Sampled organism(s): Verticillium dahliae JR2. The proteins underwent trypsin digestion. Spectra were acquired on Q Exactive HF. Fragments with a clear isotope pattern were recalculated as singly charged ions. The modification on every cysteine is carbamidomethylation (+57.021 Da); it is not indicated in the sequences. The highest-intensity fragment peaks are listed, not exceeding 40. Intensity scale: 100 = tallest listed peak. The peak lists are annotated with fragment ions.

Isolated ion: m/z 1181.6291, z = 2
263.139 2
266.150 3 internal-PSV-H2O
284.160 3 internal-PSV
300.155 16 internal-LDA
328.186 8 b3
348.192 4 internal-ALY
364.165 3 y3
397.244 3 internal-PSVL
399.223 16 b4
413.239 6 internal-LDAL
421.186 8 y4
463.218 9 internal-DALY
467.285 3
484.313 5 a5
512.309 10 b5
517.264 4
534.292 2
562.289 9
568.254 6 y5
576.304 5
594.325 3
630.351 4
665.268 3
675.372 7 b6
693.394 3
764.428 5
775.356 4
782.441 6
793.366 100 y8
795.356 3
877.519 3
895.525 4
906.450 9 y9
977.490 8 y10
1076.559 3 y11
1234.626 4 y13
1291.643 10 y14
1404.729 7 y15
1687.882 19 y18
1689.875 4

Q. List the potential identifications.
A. VLDALYPSVLGGTVAIPGAFGCGK
Est. probability: 99%